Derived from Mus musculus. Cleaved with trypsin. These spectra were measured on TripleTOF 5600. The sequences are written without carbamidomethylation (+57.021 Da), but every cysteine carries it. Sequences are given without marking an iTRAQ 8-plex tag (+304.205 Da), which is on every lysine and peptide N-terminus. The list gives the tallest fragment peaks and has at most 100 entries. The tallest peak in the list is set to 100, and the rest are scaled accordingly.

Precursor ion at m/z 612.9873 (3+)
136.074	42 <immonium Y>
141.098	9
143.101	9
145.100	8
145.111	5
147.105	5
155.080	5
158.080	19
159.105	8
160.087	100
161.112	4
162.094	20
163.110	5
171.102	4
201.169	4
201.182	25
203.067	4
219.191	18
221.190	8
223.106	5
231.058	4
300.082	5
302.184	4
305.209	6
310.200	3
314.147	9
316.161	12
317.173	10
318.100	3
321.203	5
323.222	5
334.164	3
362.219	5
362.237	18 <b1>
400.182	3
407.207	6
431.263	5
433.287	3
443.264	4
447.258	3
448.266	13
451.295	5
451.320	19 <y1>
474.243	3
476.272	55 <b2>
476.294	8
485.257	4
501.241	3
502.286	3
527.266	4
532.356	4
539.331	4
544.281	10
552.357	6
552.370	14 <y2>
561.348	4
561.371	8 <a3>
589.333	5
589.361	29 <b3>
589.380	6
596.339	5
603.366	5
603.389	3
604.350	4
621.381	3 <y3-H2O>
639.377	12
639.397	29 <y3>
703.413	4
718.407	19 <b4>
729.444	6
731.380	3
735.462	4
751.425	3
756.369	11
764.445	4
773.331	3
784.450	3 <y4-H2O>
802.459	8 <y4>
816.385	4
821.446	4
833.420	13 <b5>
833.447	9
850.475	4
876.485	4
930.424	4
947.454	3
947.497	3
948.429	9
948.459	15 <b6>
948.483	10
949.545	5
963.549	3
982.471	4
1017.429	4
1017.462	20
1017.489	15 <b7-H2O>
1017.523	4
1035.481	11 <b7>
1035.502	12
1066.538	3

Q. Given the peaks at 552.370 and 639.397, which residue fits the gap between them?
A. The peaks are 87.027 apart, matching serine (S) with residue mass 87.032.

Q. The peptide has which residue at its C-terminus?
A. The residue is lysine (K).

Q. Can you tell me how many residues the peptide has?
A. 11 amino acid residues.

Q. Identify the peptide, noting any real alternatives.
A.
#1 GNLEDDSYSTK [99%]

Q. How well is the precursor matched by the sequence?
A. Theoretical m/z = 612.9860, thus error = +2.1 ppm.